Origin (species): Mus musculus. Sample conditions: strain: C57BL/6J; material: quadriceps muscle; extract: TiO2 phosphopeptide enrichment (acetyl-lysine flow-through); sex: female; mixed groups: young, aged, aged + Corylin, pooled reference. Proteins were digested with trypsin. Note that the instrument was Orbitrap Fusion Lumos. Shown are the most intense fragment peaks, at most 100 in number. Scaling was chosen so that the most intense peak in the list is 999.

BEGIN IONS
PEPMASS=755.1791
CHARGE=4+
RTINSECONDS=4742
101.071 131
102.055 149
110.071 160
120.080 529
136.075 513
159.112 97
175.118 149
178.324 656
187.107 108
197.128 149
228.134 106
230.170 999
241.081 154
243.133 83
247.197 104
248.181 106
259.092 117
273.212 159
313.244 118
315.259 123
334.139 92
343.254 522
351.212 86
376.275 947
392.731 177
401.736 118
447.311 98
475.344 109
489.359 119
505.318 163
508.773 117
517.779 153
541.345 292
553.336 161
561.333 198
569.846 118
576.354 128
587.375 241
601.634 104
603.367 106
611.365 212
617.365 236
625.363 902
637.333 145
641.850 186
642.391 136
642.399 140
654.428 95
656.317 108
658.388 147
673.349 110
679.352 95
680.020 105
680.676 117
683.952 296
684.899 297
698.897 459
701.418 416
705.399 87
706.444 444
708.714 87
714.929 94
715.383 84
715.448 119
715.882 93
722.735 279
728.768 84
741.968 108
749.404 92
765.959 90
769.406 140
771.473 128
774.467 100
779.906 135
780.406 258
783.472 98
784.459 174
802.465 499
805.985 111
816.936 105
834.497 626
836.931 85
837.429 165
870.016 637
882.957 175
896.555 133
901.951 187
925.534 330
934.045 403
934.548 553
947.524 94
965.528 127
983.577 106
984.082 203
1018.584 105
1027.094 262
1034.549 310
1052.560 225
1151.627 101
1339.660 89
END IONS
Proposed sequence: (tmt)-LPFNTYSVQAGEDLK(tmt)IEIPVIGR, firm
Modified residues: a TMT 6/10/11-plex tag on the N-terminus and a TMT 6/10/11-plex tag on K15
Formula: C133[13C]8H227N31[15N]2O39
Mass error: -4.3 ppm
Bonds covered: 16 of 22
Stretches of unproven order: P2-F3, E12-D13, L14-K15, P19-G22
Fragment annotation: 230.170 -> intact tag | 870.016 -> y14++ | 834.497 -> y13++ | 934.548 -> y15++ M+1 | 120.080 -> F immonium | 343.254 -> b1+ | 136.075 -> Y immonium | 802.465 -> b5+ | 701.418 -> b4+ | 934.045 -> y15++ | 925.534 -> y15-NH3++ | 1034.549 -> b7-H2O+ | 683.952 -> y10++ | 541.345 -> y5+ | 1027.094 -> y17++ | 587.375 -> b3+ | 1052.560 -> b7+ | 984.082 -> y16++ M+1 | 784.459 -> b5-H2O+ | 102.055 -> E immonium | 175.118 -> y1+ | 896.555 -> y8+ | 101.071 -> Q immonium | 965.528 -> b6+ | 315.259 -> a1+ | 805.985 -> y12++ | 983.577 -> y16++ | 1018.584 -> y17-NH3++ | 1151.627 -> b8+ | 774.467 -> a5+ | 783.472 -> y7+ | 654.428 -> y6+ | 947.524 -> b6-H2O+